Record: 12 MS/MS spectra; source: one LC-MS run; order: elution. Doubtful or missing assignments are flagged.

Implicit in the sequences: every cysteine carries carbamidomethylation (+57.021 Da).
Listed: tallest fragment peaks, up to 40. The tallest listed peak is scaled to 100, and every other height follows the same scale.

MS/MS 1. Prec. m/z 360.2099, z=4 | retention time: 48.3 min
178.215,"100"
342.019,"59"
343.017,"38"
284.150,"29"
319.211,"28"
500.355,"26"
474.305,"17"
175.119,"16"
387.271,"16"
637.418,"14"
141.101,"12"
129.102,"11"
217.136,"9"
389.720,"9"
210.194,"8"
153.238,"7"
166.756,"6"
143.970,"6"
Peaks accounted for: 175.12 is y1 +R, 387.27 is y3 +VL, 500.36 is y4 +L, 637.42 is y5 +H, 319.21 is y5(2+)
Interpretation: QK[+114.0429]ESTLHLVLR
Reliability: 90%
Runners-up: n/a
Mass error: +0.4 ppm; Cleavages seen: 4 of 10; Specificity: one end was not made by the enzyme; Residues whose order the peaks leave open: Q1-L6, V9-L10

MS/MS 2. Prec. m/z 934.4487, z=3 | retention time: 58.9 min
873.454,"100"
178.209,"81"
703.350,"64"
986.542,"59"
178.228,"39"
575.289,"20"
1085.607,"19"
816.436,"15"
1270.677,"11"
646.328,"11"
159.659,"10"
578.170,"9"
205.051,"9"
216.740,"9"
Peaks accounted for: 575.29 is y5, 646.33 is y6 +A, 703.35 is y7 +G, 816.44 is y8 +I, 873.45 is y9 +G, 986.54 is y10 +I, 1085.61 is y11 +V, 1270.68 is y13 +GQ
Interpretation: YTQSNSVCYAK[+114.0429]N[+0.9840]GQVIGIGAGQQSR
Reliability: 70%
Runners-up: YTQSN[+0.9840]SVCYAK[+114.0429]NGQVIGIGAGQQSR, 15%
Protein match: Bifunctional purine biosynthesis protein ATIC (ATIC, P31939)

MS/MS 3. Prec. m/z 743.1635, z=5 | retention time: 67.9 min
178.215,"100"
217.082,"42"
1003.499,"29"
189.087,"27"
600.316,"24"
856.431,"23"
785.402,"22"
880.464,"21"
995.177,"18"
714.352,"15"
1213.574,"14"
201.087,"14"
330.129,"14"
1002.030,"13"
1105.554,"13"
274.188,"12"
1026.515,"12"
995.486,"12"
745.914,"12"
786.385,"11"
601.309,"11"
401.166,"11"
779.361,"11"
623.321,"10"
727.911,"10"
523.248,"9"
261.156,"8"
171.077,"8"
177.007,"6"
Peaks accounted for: 261.16 is y2 +NK, 600.32 is y5 +PNQ, 714.35 is y6 +N, 785.40 is y7 +A, 856.43 is y8 +A, 1003.50 is y9 +F, 623.32 is y10(2+) +K[+114.0429], 1105.55 is y20(2+), 217.08 is b2 +SE, 189.09 is a2, 201.09 is int EA, 330.13 is int EAE, 401.17 is int AEEA
Interpretation: SEAEEAITSFN[+0.9840]GHKPPGSSEPITVK[+114.0429]FAANPNQNK
Reliability: 90%
Runners-up: n/a
Mass error: -0.0 ppm; Cleavages seen: 9 of 33; Protein match: ELAV-like protein 1 (ELAVL1, Q15717); Residues whose order the peaks leave open: S1-E2, A3-K14, P15-V24, P30-Q32, N33-K34

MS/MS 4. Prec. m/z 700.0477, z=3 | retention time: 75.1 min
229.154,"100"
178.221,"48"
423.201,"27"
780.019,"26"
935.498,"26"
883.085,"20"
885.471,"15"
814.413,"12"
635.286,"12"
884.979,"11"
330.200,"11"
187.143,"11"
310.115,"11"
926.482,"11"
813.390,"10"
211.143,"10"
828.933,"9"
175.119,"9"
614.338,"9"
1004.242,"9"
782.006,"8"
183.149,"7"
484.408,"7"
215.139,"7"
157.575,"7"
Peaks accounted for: 229.15 is y2 +PL, 330.20 is y3 +T, 310.12 is b3 +HGD, 423.20 is b4 +L, 635.29 is b6 +PD, 884.98 is b15(2+), 935.50 is b16(2+) +T, 211.14 is y2-18, 926.48 is b16-18(2+), 187.14 is int IT-28, 215.14 is int IT
Interpretation: HGDLPDIQIK[+114.0429]HSSLITPL
Reliability: 90%
Runners-up: n/a
Mass error: -0.3 ppm; Cleavages seen: 5 of 17; Protein match: DNA-dependent protein kinase catalytic subunit (PRKDC, P78527); Specificity: one end was not made by the enzyme; Residues whose order the peaks leave open: H1-D3, P5-D6, I7-I15, P17-L18

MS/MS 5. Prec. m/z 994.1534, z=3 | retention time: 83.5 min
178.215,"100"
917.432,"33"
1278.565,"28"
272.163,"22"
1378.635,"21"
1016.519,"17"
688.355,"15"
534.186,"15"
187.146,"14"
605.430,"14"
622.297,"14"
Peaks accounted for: 688.36 is y6, 917.43 is y8 +ND, 1016.52 is y9 +V, 1278.57 is y11 +DM[+15.9949], 272.16 is b3 +TLG, 187.15 is a2
Interpretation: TLGLYGK[+114.0429]DQQEAALVDM[+15.9949]VNDGVEDLR picked at isotope +1
Reliability: 60%
Runners-up: n/a

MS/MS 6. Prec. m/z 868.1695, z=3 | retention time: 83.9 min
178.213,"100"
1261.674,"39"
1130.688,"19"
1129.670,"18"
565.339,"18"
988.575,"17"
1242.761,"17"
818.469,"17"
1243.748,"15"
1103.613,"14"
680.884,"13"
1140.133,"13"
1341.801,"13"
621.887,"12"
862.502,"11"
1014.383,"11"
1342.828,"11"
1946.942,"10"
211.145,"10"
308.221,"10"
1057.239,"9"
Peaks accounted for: 818.47 is y7, 988.58 is y9 +GI, 1103.61 is y10 +N[+0.9840], 1261.67 is y12 +GT, 680.88 is y13(2+) +V, 1140.13 is y22(2+), 211.15 is b2 +LP, 1129.67 is b11, 565.34 is b11(2+), 1242.76 is b12 +L, 621.89 is b12(2+), 1341.80 is b13 +V, 862.50 is precursor-17(3+)
Interpretation: LPIPRPGEVLGLVGTN[+0.9840]GIGK[+114.0429]STALK
Reliability: 90%
Runners-up: n/a
Mass error: +0.5 ppm; Cleavages seen: 8 of 24; Protein match: ATP-binding cassette sub-family E member 1 (ABCE1, P61221); Residues whose order the peaks leave open: L1-P2, P4-G11, G14-T15, G17-I18, G19-K25

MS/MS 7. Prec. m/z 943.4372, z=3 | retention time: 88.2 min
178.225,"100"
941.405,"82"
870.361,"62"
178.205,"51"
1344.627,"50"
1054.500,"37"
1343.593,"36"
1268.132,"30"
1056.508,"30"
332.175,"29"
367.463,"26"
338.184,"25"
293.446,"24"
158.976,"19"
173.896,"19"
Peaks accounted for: 338.18 is y2 +YR, 870.36 is y8, 941.41 is y9 +A, 1343.59 is y13
Interpretation: QMFAQMYQK[+114.0429]TLGTMIAGDTSGDYR picked at isotope +1
Reliability: 60%
Runners-up: n/a

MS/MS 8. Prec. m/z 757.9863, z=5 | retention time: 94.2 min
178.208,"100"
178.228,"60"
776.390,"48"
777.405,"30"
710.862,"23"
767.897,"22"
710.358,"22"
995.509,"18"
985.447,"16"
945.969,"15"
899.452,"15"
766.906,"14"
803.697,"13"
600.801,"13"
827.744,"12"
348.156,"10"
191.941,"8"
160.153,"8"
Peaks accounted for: 985.45 is y8, 776.39 is y12(2+), 710.36 is b12(2+), 766.91 is b13(2+) +L, 995.51 is b18(2+), 348.16 is y6-17(2+), 710.86 is b12(2+)+i
Interpretation: NIVHCDLKPENVLLASADPFPQVK[+114.0429]LCDFGFAR picked at isotope +1
Reliability: 60%
Runners-up: n/a

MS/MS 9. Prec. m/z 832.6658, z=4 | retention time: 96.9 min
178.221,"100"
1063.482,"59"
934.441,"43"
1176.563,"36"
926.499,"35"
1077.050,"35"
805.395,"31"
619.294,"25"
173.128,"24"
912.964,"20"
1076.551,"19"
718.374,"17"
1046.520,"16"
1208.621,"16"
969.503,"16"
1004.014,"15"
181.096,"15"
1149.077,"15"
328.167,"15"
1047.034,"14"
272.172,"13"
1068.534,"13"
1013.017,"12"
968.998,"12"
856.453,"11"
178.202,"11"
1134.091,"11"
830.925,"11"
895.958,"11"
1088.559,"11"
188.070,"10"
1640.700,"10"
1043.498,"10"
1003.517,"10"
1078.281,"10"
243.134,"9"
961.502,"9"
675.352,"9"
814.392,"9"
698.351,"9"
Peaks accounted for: 619.29 is y5, 718.37 is y6 +V, 805.40 is y7 +S, 934.44 is y8 +E, 1063.48 is y9 +E, 1176.56 is y10 +L, 830.93 is b13(2+), 969.00 is b15(2+) +YL, 675.35 is b16(3+) +S, 1076.55 is b17(2+) +Q, 181.10 is b2-18, 328.17 is b3-18, 1003.52 is b16-18(2+), 1004.01 is b16-17(2+), 243.13 is int IE, 969.50 is b15(2+)+i, 1077.05 is b17(2+)+i
Interpretation: PTFPGIEEK[+114.0429]FRPFYLSQLEESVEEDVK
Reliability: 90%
Runners-up: n/a
Mass error: -0.2 ppm; Cleavages seen: 9 of 26; Protein match: Receptor-interacting serine/threonine-protein kinase 1 (RIPK1, Q13546); Residues whose order the peaks leave open: P1-F13, Y14-L15, E23-K27

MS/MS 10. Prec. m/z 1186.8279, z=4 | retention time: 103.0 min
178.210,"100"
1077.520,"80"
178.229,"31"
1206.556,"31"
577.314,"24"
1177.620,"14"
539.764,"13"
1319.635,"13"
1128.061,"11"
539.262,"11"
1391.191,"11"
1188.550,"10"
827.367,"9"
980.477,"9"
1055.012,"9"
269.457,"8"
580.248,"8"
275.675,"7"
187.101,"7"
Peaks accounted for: 577.31 is y4, 980.48 is y8, 1077.52 is y9 +P, 539.26 is y9(2+), 1206.56 is y10 +E, 1319.64 is y11 +L, 1177.62 is b8, 1128.06 is b18(2+), 1188.55 is y10-18, 539.76 is y9(2+)+i
Interpretation: EVSTYIK[+114.0429]K[+114.0429]IGYNPDTVAFVPISGWNGDNMLEPSANMPWFK
Reliability: 35%
Runners-up: n/a

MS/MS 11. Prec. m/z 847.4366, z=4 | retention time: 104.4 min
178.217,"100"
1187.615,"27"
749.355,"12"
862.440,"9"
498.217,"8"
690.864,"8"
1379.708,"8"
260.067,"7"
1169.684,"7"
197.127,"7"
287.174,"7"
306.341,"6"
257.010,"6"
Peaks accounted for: 749.36 is y6, 862.44 is y7 +L, 1187.62 is y10 +PDL, 1379.71 is y22(2+), 498.22 is b5-17, 690.86 is b13-18(2+)
Interpretation: QLSDAISIIGREDFPQK[+114.0429]WPDLLTEMVNR picked at isotope +1
Reliability: 60%
Runners-up: n/a

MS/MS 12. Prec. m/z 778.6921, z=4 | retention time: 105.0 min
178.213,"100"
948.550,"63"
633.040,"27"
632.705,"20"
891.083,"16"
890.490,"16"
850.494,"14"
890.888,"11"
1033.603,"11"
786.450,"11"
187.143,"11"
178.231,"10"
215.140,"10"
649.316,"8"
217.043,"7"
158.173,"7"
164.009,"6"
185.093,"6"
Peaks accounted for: 786.45 is y13(2+), 850.49 is y14(2+) +Q, 948.55 is y16(2+) +PV, 632.71 is y16(3+), 1033.60 is y18(2+) +AV, 215.14 is b2 +TI, 187.14 is a2, 633.04 is y16(3+)+i
Interpretation: TIIGSFN[+0.9840]GALAAVPVQDLGSTVIK[+114.0429]EVLKR
Reliability: 50%
Runners-up: n/a

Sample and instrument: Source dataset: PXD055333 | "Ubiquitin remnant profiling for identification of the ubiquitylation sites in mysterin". Material from Homo sapiens was analysed. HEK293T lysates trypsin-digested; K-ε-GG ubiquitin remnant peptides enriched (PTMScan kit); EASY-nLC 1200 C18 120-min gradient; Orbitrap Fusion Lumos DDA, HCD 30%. For digestion, trypsin was used. Mass spectrometer Orbitrap Fusion Lumos, fragmentation HCD.